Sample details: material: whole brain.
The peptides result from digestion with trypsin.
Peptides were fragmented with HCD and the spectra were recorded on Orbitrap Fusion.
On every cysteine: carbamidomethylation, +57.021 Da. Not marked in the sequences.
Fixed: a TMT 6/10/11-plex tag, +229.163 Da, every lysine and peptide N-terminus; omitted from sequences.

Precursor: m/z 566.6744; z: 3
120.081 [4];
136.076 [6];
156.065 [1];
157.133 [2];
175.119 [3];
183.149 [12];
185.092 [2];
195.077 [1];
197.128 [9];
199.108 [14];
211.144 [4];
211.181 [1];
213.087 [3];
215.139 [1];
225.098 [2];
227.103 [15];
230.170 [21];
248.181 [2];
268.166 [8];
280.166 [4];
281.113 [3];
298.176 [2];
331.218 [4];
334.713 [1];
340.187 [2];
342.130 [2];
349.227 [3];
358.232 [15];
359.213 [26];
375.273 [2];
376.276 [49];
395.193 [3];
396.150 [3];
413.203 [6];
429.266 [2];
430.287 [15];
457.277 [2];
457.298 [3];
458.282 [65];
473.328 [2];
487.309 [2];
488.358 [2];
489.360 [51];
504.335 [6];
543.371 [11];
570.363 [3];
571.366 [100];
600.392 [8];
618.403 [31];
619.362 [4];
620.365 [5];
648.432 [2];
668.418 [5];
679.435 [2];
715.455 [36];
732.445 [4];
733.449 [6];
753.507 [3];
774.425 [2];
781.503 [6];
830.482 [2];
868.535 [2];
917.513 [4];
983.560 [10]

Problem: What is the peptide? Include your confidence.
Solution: {"EVIPISDPELK": "firm, 99%"}

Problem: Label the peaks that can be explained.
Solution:
| m/z | ion |
|---|---|
| 571.366 | b3 |
| 458.282 | b2 |
| 489.360 | y2 |
| 376.276 | y1 |
| 715.455 | y4 |
| 618.403 | y3 |
| 359.213 | b1 |
| 230.170 | whole tag |
| 358.232 | y4^2 |
| 227.103 | int. PE |
| 430.287 | a2 |
| 199.108 | int. PE-28 |
| 183.149 | int. IP-28 |
| 543.371 | a3 |
| 983.560 | b7 |
| 600.392 | y3-18 |
| 781.503 | b5 |
| 413.203 | int. PISD |
| 668.418 | b4 |
| 331.218 | a1 |
| 917.513 | y6 |
| 280.166 | int. PIS-18 |
| 211.144 | int. IP |
| 213.087 | int. DP |
| 349.227 | y4-18^2 |
| 753.507 | a5 |
| 185.092 | int. DP-28 |
| 830.482 | y5 |
| 342.130 | int. DPE |
| 298.176 | int. PIS |
| 340.187 | int. PEL |
| 868.535 | b6 |

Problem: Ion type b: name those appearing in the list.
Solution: b1, b2, b3, b4, b5, b6 and b7.